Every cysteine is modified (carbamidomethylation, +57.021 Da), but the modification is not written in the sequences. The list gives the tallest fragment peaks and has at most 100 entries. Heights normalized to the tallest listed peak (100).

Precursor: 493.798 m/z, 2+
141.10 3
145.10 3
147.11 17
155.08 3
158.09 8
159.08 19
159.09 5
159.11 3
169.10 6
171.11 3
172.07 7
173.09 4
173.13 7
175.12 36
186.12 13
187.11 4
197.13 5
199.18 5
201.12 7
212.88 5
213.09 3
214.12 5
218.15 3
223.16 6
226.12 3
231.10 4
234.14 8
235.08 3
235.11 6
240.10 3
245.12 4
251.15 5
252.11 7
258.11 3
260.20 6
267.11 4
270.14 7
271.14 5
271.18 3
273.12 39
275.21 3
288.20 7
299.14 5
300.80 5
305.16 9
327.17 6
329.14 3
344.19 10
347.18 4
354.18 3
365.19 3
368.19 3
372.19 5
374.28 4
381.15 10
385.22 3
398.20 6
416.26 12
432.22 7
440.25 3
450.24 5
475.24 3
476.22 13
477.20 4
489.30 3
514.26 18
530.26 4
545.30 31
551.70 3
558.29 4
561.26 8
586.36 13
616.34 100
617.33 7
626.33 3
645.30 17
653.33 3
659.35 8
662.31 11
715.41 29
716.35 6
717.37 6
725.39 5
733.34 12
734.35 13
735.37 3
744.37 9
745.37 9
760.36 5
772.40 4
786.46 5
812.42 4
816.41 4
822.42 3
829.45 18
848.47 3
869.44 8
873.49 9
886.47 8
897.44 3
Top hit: ISSLPN[Deamidated]VKK
Confidence: probable
Other candidates: none
PTMs: deamidation on N6
Chemical formula: C44H79N11O14
Calculated monoisotopic mass: 985.5808 Da
Observed mass: 985.581 Da
Residues whose order the peaks leave open: S3-L4
Explained peaks:
147.11 y1
586.36 y5
873.49 y8
173.13 a2
270.14 b3-H2O
201.12 b2
786.46 y7
374.28 y3
385.22 y7-NH3 2+
489.30 y4
275.21 y2

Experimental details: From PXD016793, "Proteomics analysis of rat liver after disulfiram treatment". Taxon: Rattus norvegicus. Recorded for this sample: strain: Sprague-Dawley; material: liver; treatment: disulfiram; dose: 100 mg/kg body weight; medium: standard diet; time: 12 weeks. The peptides result from digestion with trypsin. Acquired on Q Exactive with HCD.